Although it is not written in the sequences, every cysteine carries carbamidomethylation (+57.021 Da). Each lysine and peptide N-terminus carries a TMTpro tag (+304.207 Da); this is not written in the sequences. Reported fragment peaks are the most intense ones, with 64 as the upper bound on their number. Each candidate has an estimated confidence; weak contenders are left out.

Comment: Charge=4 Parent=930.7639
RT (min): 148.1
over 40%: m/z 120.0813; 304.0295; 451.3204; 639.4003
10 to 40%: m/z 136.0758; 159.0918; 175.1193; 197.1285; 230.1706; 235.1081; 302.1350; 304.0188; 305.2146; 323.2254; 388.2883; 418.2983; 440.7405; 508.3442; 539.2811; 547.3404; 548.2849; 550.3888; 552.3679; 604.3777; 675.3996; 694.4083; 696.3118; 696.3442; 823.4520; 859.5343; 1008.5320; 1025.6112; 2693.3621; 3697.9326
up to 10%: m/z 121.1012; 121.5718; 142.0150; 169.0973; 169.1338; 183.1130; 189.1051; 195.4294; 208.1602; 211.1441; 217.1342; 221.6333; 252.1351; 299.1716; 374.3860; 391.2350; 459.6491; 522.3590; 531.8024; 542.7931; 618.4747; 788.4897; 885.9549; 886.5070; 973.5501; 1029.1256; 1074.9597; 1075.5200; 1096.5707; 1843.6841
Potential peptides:
* IEFEGQSVDFVDPNKQNLIAEVSTK (90%)
Modifications: only the fixed ones | Chemical formula: C148[13C]21H270N34[15N]6O52 | Calculated monoisotopic mass: 3719.0239 Da | Matched intensity: 38% | Bond coverage: 9 of 24 | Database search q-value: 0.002 | Protein match: Carbamoyl-phosphate synthase [ammonia], mitochondrial (Cps1, P07756) | Protein's organism: Rattus norvegicus | Precursor neutral mass: 3719.026 Da
What each peak is: 120.0813 -> immonium F, 302.1350 -> SVD internal, 305.2146 -> whole tag, 418.2983 -> b(1), 451.3204 -> y(1), 547.3404 -> b(2), 552.3679 -> y(2), 639.4003 -> y(3), 694.4083 -> b(3), 788.4897 -> KQNL internal, 823.4520 -> b(4), 886.5070 -> PNKQN internal, 1008.5320 -> b(6), 1025.6112 -> y(13)^2

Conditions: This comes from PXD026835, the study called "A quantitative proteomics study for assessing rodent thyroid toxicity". The analysed material came from Rattus norvegicus. Conditions of this sample: strain: Wistar (RjHan:WI), male; material: liver; fraction: 2. The proteins had been digested by trypsin. Mass spectrometer Q Exactive HF, fragmentation HCD.